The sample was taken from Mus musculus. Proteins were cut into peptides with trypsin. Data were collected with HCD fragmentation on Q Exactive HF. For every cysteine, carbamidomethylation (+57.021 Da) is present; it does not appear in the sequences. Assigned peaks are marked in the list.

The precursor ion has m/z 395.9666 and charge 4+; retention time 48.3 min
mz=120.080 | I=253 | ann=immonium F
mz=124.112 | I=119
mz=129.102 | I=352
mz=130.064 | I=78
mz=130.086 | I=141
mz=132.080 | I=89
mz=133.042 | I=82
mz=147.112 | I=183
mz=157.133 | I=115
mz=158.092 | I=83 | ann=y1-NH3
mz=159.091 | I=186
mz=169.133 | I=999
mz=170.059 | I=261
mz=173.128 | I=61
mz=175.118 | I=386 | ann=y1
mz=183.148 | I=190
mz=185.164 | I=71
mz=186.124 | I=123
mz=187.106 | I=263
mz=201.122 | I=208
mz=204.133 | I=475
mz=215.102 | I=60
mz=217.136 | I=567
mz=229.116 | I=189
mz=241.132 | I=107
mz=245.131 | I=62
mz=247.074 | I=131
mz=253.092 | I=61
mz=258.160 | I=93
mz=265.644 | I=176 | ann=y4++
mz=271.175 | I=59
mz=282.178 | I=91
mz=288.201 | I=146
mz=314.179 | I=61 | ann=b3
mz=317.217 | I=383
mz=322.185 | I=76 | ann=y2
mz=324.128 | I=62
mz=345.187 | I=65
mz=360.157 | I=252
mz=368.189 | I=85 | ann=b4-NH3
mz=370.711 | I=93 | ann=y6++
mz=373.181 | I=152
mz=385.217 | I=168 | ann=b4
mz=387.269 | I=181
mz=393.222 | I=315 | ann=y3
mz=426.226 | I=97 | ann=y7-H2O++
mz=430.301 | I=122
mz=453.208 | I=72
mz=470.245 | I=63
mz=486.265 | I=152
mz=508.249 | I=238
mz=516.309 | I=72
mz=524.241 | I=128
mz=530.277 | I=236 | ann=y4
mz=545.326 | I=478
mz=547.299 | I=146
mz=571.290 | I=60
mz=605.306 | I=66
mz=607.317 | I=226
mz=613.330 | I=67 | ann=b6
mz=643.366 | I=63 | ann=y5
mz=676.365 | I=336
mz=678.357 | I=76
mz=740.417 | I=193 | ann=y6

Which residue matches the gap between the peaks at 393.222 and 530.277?
Observed difference: 137.055. Matching residue: histidine (H). Residue mass: 137.059.

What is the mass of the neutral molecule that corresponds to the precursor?
Applying (m/z − 1.00728) × 4 yields 1579.837 Da.

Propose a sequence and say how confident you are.
KNAALDVEPIHAFR
Estimated probability: 99%
Another precursor seems to contribute: LMDIIGK (2+, m/z 395.23): 147.112 (y1), 204.133 (y2), 245.131 (b2), 317.217 (y3), 360.157 (b3), 430.301 (y4), 545.326 (y5), 676.365 (y6)